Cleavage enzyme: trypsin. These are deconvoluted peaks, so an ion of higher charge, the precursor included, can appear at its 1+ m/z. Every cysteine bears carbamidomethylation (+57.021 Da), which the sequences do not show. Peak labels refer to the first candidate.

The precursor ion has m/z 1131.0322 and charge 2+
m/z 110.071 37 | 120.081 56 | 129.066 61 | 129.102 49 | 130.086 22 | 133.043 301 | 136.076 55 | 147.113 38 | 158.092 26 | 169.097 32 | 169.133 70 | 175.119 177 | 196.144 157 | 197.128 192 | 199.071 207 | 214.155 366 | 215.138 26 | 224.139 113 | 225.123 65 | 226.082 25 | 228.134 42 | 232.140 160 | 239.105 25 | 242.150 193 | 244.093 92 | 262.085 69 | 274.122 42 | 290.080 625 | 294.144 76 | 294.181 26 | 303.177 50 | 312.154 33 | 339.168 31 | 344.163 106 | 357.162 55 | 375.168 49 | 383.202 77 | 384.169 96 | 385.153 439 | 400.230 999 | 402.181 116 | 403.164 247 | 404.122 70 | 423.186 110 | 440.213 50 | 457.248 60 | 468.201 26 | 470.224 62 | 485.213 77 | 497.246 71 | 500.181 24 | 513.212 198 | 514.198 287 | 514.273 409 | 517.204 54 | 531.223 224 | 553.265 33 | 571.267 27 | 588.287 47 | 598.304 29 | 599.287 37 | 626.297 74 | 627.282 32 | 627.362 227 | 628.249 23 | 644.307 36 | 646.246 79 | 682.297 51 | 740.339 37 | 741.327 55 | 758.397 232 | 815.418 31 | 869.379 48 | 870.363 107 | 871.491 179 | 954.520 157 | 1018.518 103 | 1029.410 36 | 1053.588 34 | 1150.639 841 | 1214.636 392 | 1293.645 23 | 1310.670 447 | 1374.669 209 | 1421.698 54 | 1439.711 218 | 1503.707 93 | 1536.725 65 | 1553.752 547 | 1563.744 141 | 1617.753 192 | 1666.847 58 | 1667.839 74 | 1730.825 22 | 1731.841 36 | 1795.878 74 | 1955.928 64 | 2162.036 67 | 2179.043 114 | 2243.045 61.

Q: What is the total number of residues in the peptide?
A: The peptide has 19 residues.

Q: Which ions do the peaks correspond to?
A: y4 at 400.230; y11-CH4SO at 1150.639; internal CE at 290.080; y14-CH4SO at 1553.752; y12-CH4SO at 1310.670; b3-NH3 at 385.153; y5 at 514.273; y11 at 1214.636; a2 at 214.155; imm(C(cam)) at 133.043; b4-NH3 at 514.198; internal ICE at 403.164; y7 at 758.397; y6 at 627.362; b4 at 531.223; y13-CH4SO at 1439.711; y12 at 1374.669; b4-H2O at 513.212; b2 at 242.150; y14 at 1617.753; internal PV at 197.128; y1 at 175.119; y2 at 232.140; y9-CH4SO at 954.520; b3 at 402.181; b2-H2O at 224.139; b7-NH3 at 870.363; internal PVM[Oxidation] at 344.163; y9 at 1018.518; b3-H2O at 384.169; y13 at 1503.707; internal NE at 244.093; y4-NH3 at 383.202; b5-H2O at 626.297; y15-CH4SO M+1 at 1667.839; y16-CH4SO at 1795.878; y5-NH3 at 497.246; internal PV-CO at 169.133; internal NEC at 404.122; internal CE-CO at 262.085; b2-NH3 at 225.123; internal AG at 129.066; internal PVM[Oxidation]L at 457.248; y15-CH4SO at 1666.847; internal CPV at 357.162; b6-NH3 at 741.327; internal CEIN at 517.204; y3 at 303.177; b7-H2O at 869.379; internal PVM[Oxidation]LM at 588.287; internal IN at 228.134; internal IC at 274.122; b6-H2O at 740.339; b8-H2O at 1029.410; y15 M+1 at 1731.841; b5 at 644.307; y10-CH4SO at 1053.588; internal PA at 169.097; b5-NH3 at 627.282; y1-NH3 at 158.092; internal NE-H2O at 226.082; y15 at 1730.825

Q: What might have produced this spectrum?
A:
- QICEINECPVM[Oxidation]LMLNPAGR [near certain, 99%]

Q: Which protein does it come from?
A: COP9 signalosome complex subunit 6 (LOC118262675, A0A2H1WXD9, Spodoptera frugiperda), residues 155 to 173.

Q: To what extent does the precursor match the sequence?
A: Calculated m/z 1131.0309 implies an error of +1.1 ppm.

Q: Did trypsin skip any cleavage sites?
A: The peptide contains none.